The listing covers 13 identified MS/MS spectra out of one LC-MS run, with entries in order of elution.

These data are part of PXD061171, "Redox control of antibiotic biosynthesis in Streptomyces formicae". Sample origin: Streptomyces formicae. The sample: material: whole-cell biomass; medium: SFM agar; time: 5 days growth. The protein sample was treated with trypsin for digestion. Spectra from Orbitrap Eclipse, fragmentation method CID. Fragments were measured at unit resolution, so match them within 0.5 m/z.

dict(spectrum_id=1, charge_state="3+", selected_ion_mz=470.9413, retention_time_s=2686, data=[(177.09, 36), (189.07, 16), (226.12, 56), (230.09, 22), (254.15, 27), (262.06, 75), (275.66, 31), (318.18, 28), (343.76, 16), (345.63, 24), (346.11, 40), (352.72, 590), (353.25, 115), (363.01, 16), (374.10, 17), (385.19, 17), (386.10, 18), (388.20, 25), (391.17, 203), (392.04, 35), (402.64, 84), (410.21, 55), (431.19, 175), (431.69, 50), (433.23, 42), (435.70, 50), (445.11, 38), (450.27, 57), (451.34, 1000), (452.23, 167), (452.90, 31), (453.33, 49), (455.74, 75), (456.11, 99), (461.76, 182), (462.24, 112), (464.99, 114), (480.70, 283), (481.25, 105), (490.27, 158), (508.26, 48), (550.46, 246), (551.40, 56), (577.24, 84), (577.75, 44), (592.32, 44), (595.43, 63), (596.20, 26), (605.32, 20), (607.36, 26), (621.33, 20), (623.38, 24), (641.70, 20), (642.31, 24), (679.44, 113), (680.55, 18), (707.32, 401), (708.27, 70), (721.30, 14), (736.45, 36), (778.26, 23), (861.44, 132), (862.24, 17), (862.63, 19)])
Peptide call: (+304.21)-DTADPGVK(+304.21)
Est. probability: 0.99
Modified residues: a TMTpro tag on the N-terminus and a TMTpro tag on K8
Matched intensity: 57%
Backbone bonds with an ion: 5 of 7
Matched peaks: y4++ = 352.72, b5++ = 402.64, b6++ = 431.19, y1 = 451.34, y1 M+1 = 452.23, parent-H2O+++ = 464.99, b7++ = 480.70, y2 = 550.46, y2 M+1 = 551.40, b3 = 592.32, y3 = 607.36, b4 = 707.32, b4 M+1 = 708.27, b6 = 861.44, b6 M+1 = 862.24

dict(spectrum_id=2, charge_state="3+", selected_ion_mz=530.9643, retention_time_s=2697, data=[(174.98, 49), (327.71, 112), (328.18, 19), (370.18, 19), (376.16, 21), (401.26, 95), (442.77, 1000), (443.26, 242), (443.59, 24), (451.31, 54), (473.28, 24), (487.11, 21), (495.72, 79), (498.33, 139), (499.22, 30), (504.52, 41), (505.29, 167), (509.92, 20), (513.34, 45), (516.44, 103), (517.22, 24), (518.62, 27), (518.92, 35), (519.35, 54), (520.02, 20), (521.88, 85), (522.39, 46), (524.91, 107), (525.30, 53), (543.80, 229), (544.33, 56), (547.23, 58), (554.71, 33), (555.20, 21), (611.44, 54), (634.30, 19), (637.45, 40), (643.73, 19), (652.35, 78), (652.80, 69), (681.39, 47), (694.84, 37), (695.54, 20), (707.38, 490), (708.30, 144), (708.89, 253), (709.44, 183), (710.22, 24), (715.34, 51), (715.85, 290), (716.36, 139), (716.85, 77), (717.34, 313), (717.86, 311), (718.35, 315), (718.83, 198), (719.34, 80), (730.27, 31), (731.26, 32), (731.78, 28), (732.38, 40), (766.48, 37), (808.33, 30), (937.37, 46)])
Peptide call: (+304.21)-AESDTERPLLR
Est. probability: 0.99
Modified residues: a TMTpro tag on the N-terminus
Matched intensity: 46%
Backbone bonds with an ion: 9 of 10
Matched peaks: y1 = 174.98, y5++ = 327.71, b1 = 376.16, y3 = 401.26, y7++ = 442.77, y4 = 498.33, y4 M+1 = 499.22, b2 = 505.29, parent-H2O+++ = 524.91, y9++ = 543.80, b7++ = 547.23, b9++ = 652.35, b4 = 707.38, b4 M+1 = 708.30, b10++ = 708.89, b5 = 808.33, b6 = 937.37

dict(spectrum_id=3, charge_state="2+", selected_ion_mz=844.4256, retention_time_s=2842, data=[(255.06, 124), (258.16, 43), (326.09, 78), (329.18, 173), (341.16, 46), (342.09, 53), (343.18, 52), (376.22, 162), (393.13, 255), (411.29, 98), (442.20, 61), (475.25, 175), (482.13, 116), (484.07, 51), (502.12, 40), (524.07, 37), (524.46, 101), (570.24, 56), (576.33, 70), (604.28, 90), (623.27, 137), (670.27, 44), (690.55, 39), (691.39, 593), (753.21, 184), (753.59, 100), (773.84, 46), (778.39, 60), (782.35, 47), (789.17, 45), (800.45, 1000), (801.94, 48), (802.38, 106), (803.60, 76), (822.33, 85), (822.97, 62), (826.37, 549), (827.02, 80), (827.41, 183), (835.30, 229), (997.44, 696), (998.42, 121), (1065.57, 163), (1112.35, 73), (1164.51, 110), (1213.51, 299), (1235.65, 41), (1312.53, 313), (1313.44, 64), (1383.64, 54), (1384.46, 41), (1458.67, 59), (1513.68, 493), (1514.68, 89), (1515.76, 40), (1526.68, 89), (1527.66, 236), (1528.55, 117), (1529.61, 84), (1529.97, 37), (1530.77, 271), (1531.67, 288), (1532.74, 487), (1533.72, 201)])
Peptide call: (+304.21)-AVTDSGTEVAYDR
Est. probability: 0.99
Modified residues: a TMTpro tag on the N-terminus
Matched intensity: 37%
Backbone bonds with an ion: 9 of 12
Matched peaks: b1 = 376.22, b2 = 475.25, y4 = 524.07, b3 = 576.33, y5 = 623.27, b4 = 691.39, b5 = 778.39, y9 = 997.44, y9 M+1 = 998.42, b8 = 1065.57, y10 = 1112.35, b9 = 1164.51, y11 = 1213.51, b10 = 1235.65, y12 = 1312.53, y12 M+1 = 1313.44, b12 = 1513.68, b12 M+1 = 1514.68

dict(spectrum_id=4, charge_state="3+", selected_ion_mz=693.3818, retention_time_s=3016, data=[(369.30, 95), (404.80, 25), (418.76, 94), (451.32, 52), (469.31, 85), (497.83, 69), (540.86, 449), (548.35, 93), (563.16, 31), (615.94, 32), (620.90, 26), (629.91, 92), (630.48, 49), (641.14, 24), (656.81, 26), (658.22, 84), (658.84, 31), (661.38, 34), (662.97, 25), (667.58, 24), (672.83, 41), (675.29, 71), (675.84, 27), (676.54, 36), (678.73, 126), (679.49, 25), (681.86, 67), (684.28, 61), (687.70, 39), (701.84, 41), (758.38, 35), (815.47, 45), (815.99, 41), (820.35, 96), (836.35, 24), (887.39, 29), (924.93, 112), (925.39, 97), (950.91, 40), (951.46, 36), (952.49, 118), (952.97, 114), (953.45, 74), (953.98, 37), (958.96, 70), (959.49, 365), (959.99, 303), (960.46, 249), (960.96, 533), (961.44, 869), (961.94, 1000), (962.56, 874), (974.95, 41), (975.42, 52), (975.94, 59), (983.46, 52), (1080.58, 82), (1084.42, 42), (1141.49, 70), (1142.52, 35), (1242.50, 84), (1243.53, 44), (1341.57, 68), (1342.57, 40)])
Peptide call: (+304.21)-K(+304.21)VTGTYGSLNC(+57.02)NR
Est. probability: 0.90
Modified residues: a TMTpro tag on the N-terminus, a TMTpro tag on K1 and carbamidomethylation on C11
Matched intensity: 18%
Backbone bonds with an ion: 10 of 12
Matched peaks: b1++ = 369.30, b2++ = 418.76, b3++ = 469.31, b4++ = 497.83, b5++ = 548.35, y4 = 563.16, b6++ = 629.91, y5-H2O or b7++ = 658.22, b8++ = 701.84, b9++ = 758.38, b10++ = 815.47, y7 = 820.35, b12++ = 952.49, y8 = 983.46, y9 = 1084.42, y10 = 1141.49, y10 M+1 = 1142.52, y11 = 1242.50, y11 M+1 = 1243.53, y12 = 1341.57, y12 M+1 = 1342.57

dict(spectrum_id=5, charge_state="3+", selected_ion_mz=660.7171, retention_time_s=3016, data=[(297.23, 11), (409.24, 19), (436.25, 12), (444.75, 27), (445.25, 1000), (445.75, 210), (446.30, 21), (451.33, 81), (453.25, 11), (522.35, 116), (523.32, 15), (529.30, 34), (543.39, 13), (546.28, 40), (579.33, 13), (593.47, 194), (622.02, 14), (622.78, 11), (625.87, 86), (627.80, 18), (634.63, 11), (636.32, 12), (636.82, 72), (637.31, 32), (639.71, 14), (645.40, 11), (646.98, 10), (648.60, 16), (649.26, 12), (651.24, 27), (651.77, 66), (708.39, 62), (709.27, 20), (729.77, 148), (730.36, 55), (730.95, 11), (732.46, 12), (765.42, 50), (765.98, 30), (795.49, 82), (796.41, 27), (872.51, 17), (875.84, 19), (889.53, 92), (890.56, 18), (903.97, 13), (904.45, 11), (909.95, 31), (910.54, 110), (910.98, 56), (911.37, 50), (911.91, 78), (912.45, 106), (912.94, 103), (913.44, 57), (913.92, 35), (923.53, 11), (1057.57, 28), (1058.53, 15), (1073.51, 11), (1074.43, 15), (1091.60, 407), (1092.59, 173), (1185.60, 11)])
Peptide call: (+304.21)-RVLTDPAQSGEAK(+304.21)
Est. probability: 0.99
Modified residues: a TMTpro tag on the N-terminus and a TMTpro tag on K13
Matched intensity: 64%
Backbone bonds with an ion: 6 of 12
Matched peaks: b5++ = 445.25, y1 = 451.33, y2 = 522.35, y2 M+1 = 523.32, b7++ = 529.30, y8++ = 546.28, b8++ = 593.47, b9++ = 636.82, y4 = 708.39, y4 M+1 = 709.27, b11++ = 729.77, b12++ = 765.42, y5 = 795.49, y5 M+1 = 796.41, b5 = 889.53, b5 M+1 = 890.56, y6 = 923.53, b7 = 1057.57, b7 M+1 = 1058.53, y8 = 1091.60, y8 M+1 = 1092.59

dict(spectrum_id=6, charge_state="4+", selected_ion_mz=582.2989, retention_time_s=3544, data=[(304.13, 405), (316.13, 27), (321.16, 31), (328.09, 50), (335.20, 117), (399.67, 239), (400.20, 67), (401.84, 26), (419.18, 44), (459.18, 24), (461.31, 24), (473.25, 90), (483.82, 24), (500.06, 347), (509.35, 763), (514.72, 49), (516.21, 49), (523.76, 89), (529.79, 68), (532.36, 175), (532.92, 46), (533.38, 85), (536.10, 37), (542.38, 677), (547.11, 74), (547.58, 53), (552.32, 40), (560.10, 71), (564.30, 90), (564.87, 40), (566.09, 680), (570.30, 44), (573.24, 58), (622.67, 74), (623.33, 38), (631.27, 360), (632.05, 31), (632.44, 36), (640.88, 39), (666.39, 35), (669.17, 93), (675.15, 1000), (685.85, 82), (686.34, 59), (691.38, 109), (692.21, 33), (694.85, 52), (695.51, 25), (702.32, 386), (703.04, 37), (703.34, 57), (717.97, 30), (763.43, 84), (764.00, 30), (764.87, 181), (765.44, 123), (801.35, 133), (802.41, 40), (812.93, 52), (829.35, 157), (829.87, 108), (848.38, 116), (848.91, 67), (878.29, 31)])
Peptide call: (+304.21)-GVAHEFTVVSGHVAPDDER
Est. probability: 0.99
Modified residues: a TMTpro tag on the N-terminus
Matched intensity: 65%
Backbone bonds with an ion: 13 of 18
Matched peaks: y2 = 304.13, b4++ = 335.20, b5++ = 399.67, y3 = 419.18, b2 = 461.31, b6++ = 473.25, b12+++ = 509.35, y4-H2O = 516.21, b7++ = 523.76, b3 = 532.36, b14+++ = 566.09, y5 = 631.27, y12++ = 640.88, b10++ = 666.39, b17+++ = 675.15, b11-H2O++ = 685.85, y13++ = 691.38, b11++ = 694.85, y6 = 702.32, b12++ = 763.43, y14++ = 764.87, y7 = 801.35, y7 M+1 = 802.41, b13++ = 812.93, y15++ = 829.35, b14++ = 848.38

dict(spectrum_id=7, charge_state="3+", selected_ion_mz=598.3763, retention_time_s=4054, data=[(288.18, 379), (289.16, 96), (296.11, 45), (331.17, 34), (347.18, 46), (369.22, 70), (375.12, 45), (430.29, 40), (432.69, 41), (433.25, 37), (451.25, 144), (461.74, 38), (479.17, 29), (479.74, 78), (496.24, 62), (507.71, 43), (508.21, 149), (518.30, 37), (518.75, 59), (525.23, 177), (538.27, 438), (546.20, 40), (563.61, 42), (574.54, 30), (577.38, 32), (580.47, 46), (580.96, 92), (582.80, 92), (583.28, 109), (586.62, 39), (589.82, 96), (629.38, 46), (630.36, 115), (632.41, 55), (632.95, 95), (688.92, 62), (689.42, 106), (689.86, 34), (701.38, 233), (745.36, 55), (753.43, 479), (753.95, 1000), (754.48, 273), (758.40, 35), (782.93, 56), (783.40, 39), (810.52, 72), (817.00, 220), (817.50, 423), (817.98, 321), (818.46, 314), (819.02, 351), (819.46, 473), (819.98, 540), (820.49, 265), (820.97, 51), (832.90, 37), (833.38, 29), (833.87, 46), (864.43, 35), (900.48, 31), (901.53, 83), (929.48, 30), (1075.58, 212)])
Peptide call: (+304.21)-K(+304.21)QGIEVIEIR
Est. probability: 0.90
Modified residues: a TMTpro tag on the N-terminus and a TMTpro tag on K1
Matched intensity: 19%
Backbone bonds with an ion: 5 of 9
Matched peaks: y2 = 288.18, b5++ = 583.28, y5 = 629.38, b6++ = 632.41, b7++ = 689.42, b8++ = 753.95, y6 = 758.40

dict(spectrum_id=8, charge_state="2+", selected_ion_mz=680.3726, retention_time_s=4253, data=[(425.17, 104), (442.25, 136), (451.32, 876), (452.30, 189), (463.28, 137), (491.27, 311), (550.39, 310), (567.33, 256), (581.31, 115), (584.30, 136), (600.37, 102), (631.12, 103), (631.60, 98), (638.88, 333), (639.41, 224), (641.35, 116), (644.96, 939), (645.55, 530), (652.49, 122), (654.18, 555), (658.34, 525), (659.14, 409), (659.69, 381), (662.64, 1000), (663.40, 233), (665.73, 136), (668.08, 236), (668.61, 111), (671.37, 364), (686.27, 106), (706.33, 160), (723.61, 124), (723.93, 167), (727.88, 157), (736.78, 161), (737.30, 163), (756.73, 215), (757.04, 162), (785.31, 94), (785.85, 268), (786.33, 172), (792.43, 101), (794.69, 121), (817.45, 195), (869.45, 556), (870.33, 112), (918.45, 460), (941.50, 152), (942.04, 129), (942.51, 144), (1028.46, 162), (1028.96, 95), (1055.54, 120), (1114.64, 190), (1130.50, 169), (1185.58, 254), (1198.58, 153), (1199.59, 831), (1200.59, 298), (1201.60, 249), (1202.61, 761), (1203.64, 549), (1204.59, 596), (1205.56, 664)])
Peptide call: (+304.21)-WYYTPVAR
Est. probability: 0.90
Modified residues: a TMTpro tag on the N-terminus
Matched intensity: 16%
Backbone bonds with an ion: 6 of 7
Matched peaks: y4 = 442.25, a1 = 463.28, b1 = 491.27, parent-H2O++ = 671.37, y6 = 706.33, b3 = 817.45, y7 = 869.45, y7 M+1 = 870.33, b4 = 918.45, b6 = 1114.64, b7 = 1185.58

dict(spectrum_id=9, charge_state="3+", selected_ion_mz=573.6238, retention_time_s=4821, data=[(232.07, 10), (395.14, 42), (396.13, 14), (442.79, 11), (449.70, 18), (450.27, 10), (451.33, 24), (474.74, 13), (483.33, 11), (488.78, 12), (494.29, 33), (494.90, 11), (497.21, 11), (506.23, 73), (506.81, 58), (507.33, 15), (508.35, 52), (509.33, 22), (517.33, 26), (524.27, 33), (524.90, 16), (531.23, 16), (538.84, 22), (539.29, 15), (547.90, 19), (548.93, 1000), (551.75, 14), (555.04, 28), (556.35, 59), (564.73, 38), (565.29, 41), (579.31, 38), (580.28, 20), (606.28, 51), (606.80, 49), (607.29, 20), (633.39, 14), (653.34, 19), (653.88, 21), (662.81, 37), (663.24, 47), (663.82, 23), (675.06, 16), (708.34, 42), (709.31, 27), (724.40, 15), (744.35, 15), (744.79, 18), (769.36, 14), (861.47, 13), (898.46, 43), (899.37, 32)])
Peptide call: (+304.21)-DYADEIEAIYRG
Est. probability: 0.90
Modified residues: a TMTpro tag on the N-terminus
Matched intensity: 66%
Backbone bonds with an ion: 6 of 11
Matched peaks: y3 = 395.14, y3 M+1 = 396.13, b6++ = 506.23, y4 = 508.35, y4 M+1 = 509.33, y9-H2O++ = 524.27, b11+++ = 548.93, b2-H2O = 565.29, y5 = 579.31, b8++ = 606.28, b9-H2O++ = 653.88, b9++ = 662.81, y6 = 708.34, b5 = 898.46, b5 M+1 = 899.37

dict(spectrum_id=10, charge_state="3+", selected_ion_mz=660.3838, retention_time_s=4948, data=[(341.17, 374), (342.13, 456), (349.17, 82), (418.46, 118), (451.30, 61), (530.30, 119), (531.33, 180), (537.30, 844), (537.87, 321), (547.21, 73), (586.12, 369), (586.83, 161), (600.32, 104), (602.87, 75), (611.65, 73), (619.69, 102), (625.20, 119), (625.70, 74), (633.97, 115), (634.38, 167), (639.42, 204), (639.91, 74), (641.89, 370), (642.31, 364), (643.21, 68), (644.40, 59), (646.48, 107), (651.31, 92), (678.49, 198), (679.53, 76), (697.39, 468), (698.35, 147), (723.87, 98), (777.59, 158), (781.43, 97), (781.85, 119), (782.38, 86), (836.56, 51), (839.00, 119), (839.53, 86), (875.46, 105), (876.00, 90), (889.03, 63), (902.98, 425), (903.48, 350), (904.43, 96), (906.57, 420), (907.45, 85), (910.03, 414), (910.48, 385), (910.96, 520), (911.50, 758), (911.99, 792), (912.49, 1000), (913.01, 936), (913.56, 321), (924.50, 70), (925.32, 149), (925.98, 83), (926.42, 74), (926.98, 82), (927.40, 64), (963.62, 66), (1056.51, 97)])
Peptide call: (+304.21)-LLFVEGYRPPSLQR
Est. probability: 0.99
Modified residues: a TMTpro tag on the N-terminus
Matched intensity: 28%
Backbone bonds with an ion: 10 of 13
Matched peaks: y6++ = 349.17, b2 = 531.33, y9++ = 537.30, y5 = 600.32, b8++ = 641.89, y11++ = 651.31, b3 = 678.49, b3 M+1 = 679.53, y6 = 697.39, y6 M+1 = 698.35, b4 = 777.59, y13++ = 781.43, y7-NH3 = 836.56, b12++ = 839.00, b13++ = 902.98, b5 = 906.57, b5 M+1 = 907.45, b6 = 963.62

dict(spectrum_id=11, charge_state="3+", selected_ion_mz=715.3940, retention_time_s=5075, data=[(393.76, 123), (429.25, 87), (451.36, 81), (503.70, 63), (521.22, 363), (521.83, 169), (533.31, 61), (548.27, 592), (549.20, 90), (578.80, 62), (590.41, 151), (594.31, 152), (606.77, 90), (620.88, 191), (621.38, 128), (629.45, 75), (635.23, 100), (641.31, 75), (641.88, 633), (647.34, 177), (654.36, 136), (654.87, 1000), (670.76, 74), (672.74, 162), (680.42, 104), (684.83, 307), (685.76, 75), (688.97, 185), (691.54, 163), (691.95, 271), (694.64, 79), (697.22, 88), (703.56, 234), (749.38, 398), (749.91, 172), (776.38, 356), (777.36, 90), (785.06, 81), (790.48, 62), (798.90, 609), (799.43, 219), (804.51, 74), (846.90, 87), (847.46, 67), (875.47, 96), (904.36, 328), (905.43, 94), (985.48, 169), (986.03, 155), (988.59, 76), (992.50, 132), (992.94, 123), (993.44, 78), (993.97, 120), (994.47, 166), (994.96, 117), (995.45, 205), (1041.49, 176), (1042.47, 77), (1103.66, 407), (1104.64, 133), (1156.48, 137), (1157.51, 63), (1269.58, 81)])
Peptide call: (+304.21)-TALLTALDHQEVPFER
Est. probability: 0.99
Modified residues: a TMTpro tag on the N-terminus
Matched intensity: 51%
Backbone bonds with an ion: 12 of 15
Matched peaks: y3 = 451.36, y8++ = 521.22, y4 = 548.27, y4 M+1 = 549.20, y9++ = 578.80, b3 = 590.41, b9++ = 620.88, y5-H2O = 629.45, y10++ = 635.23, y5 = 647.34, y11++ = 670.76, b10++ = 684.83, b4 = 703.56, b11++ = 749.38, y6 = 776.38, y6 M+1 = 777.36, b12++ = 798.90, b5 = 804.51, b6 = 875.47, y7 = 904.36, y7 M+1 = 905.43, b15++ = 985.48, b7 = 988.59, y8 = 1041.49, y8 M+1 = 1042.47, b8 = 1103.66, b8 M+1 = 1104.64, y9 = 1156.48, y9 M+1 = 1157.51, y10 = 1269.58

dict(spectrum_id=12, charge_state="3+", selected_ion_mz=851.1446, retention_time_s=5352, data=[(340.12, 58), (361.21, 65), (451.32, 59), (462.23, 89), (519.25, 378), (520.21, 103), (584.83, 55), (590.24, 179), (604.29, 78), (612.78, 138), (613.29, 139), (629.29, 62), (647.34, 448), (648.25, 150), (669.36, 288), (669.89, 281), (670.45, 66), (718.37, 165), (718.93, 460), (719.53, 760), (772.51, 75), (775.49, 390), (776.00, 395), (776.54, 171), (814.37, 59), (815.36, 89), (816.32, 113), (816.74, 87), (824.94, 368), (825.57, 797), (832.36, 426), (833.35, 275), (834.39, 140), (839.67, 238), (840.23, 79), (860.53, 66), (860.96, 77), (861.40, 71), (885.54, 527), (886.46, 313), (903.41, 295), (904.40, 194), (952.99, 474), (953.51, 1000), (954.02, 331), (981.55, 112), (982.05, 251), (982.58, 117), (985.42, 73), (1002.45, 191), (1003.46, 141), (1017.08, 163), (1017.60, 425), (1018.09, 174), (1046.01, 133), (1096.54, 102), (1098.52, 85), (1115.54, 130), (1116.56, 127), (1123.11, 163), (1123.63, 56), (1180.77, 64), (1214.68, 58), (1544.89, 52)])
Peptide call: (+304.21)-VEAPALPGGAGLVLVANAGAGTADR
Est. probability: 0.99
Modified residues: a TMTpro tag on the N-terminus
Matched intensity: 61%
Backbone bonds with an ion: 17 of 24
Matched peaks: y3 = 361.21, y4 = 462.23, y5 = 519.25, y5 M+1 = 520.21, y6 = 590.24, b3 = 604.29, b11++ = 612.78, y7-H2O = 629.29, y7 = 647.34, y7 M+1 = 648.25, b12++ = 669.36, y8 = 718.37, b13++ = 718.93, b5 = 772.51, b14++ = 775.49, y9-H2O = 814.37, y9-NH3 = 815.36, b15++ = 824.94, y9 = 832.36, y9 M+1 = 833.35, b16++ = 860.96, b6 = 885.54, b6 M+1 = 886.46, y10 = 903.41, y10 M+1 = 904.40, b18++ = 953.51, b19++ = 982.05, b7 = 982.58, y11-NH3 = 985.42, y11 = 1002.45, y11 M+1 = 1003.46, b20++ = 1017.08, b21++ = 1046.01, b9 = 1096.54, y12-NH3 = 1098.52, y12 = 1115.54, b23-H2O++ or b23-NH3++ = 1123.11, y13 = 1214.68

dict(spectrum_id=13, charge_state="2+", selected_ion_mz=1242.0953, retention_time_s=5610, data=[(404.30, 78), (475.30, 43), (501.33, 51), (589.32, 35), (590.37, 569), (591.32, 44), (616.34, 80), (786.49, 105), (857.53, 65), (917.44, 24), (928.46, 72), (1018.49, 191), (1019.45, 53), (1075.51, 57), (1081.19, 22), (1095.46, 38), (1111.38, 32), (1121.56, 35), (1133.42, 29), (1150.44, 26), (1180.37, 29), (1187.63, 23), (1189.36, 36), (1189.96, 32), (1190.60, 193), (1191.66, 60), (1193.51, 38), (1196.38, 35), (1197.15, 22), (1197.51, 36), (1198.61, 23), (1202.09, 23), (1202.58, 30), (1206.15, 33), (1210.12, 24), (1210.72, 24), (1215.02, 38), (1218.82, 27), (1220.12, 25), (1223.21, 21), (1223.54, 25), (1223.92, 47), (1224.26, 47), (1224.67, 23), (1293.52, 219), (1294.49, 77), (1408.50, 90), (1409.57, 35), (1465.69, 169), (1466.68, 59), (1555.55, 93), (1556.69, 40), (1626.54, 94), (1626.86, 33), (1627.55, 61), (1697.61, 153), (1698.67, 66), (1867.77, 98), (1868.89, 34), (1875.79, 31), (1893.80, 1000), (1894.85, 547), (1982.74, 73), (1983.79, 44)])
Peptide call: (+304.21)-VADPVAAFDC(+57.02)DTWDDIAAAR
Est. probability: 0.99
Modified residues: a TMTpro tag on the N-terminus and carbamidomethylation on C10
Matched intensity: 83%
Backbone bonds with an ion: 13 of 19
Matched peaks: b1 = 404.30, b2 = 475.30, y5 = 501.33, b3 = 590.37, b3 M+1 = 591.32, y6 = 616.34, b5 = 786.49, b6 = 857.53, y8 = 917.44, b7 = 928.46, y9 = 1018.49, y9 M+1 = 1019.45, b8 = 1075.51, y10 = 1133.42, b9 = 1190.60, b9 M+1 = 1191.66, y11 = 1293.52, y11 M+1 = 1294.49, y12 = 1408.50, y12 M+1 = 1409.57, b11 = 1465.69, b11 M+1 = 1466.68, y13 = 1555.55, y13 M+1 = 1556.69, y14 = 1626.54, y15 = 1697.61, y15 M+1 = 1698.67, b14 = 1867.77, b14 M+1 = 1868.89, y17-H2O = 1875.79, y17 = 1893.80, y17 M+1 = 1894.85, b15 = 1982.74, b15 M+1 = 1983.79